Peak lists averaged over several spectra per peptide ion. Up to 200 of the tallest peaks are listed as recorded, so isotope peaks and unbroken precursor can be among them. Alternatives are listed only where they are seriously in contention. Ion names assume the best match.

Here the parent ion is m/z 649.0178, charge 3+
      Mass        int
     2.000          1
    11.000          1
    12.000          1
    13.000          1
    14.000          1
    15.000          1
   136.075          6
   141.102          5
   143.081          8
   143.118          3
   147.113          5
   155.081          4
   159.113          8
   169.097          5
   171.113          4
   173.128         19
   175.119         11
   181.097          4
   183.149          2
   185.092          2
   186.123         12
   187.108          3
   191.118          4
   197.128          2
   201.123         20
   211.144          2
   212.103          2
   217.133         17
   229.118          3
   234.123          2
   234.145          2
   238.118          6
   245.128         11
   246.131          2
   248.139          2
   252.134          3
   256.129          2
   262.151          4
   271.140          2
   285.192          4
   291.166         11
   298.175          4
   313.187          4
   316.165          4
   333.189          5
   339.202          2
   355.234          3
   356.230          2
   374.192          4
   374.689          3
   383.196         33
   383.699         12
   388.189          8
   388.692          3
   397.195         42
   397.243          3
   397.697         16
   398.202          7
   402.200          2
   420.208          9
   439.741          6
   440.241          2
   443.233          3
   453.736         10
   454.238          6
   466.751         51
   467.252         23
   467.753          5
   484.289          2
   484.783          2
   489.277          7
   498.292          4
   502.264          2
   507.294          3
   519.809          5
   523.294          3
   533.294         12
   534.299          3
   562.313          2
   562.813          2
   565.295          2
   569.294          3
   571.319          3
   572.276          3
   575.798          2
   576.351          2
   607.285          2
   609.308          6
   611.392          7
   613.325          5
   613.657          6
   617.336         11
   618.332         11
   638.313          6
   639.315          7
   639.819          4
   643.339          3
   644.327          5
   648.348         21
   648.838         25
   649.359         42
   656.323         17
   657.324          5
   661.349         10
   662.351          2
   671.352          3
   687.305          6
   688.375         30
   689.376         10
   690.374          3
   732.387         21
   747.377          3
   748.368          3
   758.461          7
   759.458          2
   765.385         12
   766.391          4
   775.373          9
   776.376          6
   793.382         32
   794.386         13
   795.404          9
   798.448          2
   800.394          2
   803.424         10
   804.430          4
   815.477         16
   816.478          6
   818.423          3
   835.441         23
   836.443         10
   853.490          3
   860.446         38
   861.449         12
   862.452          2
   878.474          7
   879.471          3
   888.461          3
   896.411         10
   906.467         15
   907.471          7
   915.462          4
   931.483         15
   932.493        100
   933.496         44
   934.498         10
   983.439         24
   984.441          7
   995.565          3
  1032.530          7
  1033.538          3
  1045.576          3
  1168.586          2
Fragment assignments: y9 860.446, y7 732.387, y9 isotope 861.449, y5 533.294, y3 291.166, y6 661.349, y8 803.424, y4 420.208, b2 143.081, b8 758.461, y6-NH3 644.327, y1 147.113, a4 285.192, y8 isotope 804.430, b4 313.187, y5 isotope 534.299, parent-NH3 3+ 643.339, b8 isotope 759.458, y4-H2O 402.200, y6 isotope 662.351, y9 2nd isotope 862.452, y2 234.145
Best candidate: AAGLKIFGPTEGAAQLEGSK, 99%
PTMs: none; Calculated monoisotopic mass: 1944.0316 Da; Cleavages seen: 12 of 19

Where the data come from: This one is from Escherichia coli. The method of fragmentation was HCD.